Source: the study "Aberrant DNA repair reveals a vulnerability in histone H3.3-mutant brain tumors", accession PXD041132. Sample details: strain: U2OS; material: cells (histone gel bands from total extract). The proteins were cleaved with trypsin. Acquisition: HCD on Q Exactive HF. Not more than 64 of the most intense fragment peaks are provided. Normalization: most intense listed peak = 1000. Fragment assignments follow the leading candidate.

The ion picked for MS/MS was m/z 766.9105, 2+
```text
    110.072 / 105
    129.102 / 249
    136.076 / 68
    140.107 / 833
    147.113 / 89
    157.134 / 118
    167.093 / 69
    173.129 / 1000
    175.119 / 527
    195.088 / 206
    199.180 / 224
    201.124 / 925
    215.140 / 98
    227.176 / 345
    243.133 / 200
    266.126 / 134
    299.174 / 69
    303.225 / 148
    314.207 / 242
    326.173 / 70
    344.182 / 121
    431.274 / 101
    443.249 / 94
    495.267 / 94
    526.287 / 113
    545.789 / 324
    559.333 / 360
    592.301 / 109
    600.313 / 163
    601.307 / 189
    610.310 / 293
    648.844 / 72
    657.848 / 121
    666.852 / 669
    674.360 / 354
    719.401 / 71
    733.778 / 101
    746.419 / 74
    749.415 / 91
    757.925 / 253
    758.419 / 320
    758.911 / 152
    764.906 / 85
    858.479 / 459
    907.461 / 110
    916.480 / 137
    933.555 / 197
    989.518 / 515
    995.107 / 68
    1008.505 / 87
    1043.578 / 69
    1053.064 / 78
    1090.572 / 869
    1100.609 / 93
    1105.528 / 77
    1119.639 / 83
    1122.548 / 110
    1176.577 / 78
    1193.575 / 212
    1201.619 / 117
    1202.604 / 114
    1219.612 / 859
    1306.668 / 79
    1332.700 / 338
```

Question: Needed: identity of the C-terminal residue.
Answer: It is arginine (R).

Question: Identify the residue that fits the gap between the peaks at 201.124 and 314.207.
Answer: The spacing of 113.083 matches leucine or isoleucine (L/I), whose residue mass is 113.084.

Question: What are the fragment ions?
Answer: 173.129 is a2, 175.119 is y1, 199.180 is int(II-CO), 201.124 is b2, 215.140 is int(IE-CO), 227.176 is int(II), 243.133 is int(IE), 314.207 is b3, 326.173 is int(IET-H2O), 344.182 is int(IET), 431.274 is y3, 443.249 is b4, 495.267 is y7++, 526.287 is b5-H2O, 545.789 is y8++, 559.333 is y4, 601.307 is y9-H2O++, 610.310 is y9++, 657.848 is y10-H2O++, 666.852 is y10++, 674.360 is y5, 858.479 is y6, 989.518 is y7, 1090.572 is y8, 1219.612 is y9, 1332.700 is y10

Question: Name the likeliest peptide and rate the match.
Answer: SIIETMK(prop)DQQKR
ID confidence: probable, 90%
Not ruled out: none in contention